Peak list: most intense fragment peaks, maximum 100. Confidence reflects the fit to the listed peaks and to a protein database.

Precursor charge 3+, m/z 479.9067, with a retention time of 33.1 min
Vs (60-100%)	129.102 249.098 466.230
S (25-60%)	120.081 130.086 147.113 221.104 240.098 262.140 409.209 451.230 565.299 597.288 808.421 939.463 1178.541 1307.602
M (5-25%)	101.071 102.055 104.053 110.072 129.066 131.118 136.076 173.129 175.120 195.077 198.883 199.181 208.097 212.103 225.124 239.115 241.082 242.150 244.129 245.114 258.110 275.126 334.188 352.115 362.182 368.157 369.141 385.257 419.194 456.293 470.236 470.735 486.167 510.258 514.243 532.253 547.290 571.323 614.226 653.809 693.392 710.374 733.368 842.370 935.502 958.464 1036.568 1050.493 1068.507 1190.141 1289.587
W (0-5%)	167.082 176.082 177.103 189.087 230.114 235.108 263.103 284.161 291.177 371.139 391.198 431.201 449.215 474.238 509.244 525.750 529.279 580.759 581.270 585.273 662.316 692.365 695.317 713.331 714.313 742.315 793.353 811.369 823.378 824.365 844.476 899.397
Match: IQQEMDKVGFDK
Confidence in the match: near certain, 99%
Modified residues: none
Molecular formula: C62H100N16O21S
Theoretical neutral mass: 1436.6970 Da
Bonds covered: 10 of 11
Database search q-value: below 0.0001
Observed mass: 1436.698 Da
Matched peaks: imm Q 101.071, imm E 102.055, imm M 104.053, imm F 120.081, y1-H2O 129.102, y1-NH3 130.086, y1 147.113, b2-NH3 225.124, internal QE-CO 230.114, internal FD-CO 235.108, internal QE-H2O 240.098, b2 242.150, y2-H2O 244.129, y2-NH3 245.114, internal QE 258.110, y2 262.140, internal FD 263.103, y3-H2O 391.198, y3 409.209, internal VGFD 419.194, y4 466.230, y8(2+) 470.236, internal MDKV 474.238, y9-H2O(2+) 525.750, y5-H2O 547.290, y5 565.299, y11-H2O(2+) 653.809, y6 693.392, y7 808.421, y8 939.463, y9-H2O 1050.493, y9 1068.507, y11-NH3 1307.602

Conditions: Sample conditions: organism: Treponema phagedenis; material: cell pellet. Peptides were produced with trypsin as the protease. Instrument | Q Exactive.